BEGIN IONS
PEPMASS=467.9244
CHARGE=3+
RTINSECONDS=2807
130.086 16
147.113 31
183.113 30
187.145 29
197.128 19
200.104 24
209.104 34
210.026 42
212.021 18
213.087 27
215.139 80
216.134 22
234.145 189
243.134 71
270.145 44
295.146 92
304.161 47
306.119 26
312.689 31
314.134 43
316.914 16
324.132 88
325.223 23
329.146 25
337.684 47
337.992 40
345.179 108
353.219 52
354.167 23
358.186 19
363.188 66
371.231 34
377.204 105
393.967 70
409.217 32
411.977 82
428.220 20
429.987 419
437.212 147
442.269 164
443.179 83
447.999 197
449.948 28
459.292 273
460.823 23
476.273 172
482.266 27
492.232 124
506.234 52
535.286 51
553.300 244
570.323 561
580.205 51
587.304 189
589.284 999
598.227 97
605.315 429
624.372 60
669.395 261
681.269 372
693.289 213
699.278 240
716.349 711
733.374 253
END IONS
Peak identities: y1 +K (147.113) | y2 +S (234.145) | y3 +Q(+0.98) (363.188) | y4 +L (476.273) | y5 +E (605.315) | y6 +Q (733.374) | b3 +KLE (371.231) | b4 +A (442.269) | b5 +Q (570.323) | b6 +V (669.395) | y1-NH3 (130.086) | y2-H2O (216.134) | y3-H2O (345.179) | y5-H2O (587.304) | y6-NH3 (716.349) | y6-H2O++ (358.186) | b3-H2O (353.219) | b5-NH3 (553.300) | internal AQ (200.104) | internal LE-CO (215.139) | internal LE (243.134) | internal EAQ (329.146)
Top candidate: KLEAQVQELQ(+0.98)SK
Assignment confidence: very strong
Molecular formula: C60H104N16O22 | Calculated mass: 1400.7511 Da | Precursor mass error: +0.2 ppm | Bond coverage: 9 of 11 | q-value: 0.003 | Protein match: Myosin-11 (MYH11, P35749) | Organism: Homo sapiens | Neutral mass: 1400.751 Da

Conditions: The sample was taken from Homo sapiens. Experimental condition: clinical group: ovarian cancer metastasis; extract: ECM enrichment, urea solubilization, trypsin digest. Proteins were cut into peptides with trypsin. Acquisition was done on Q Exactive.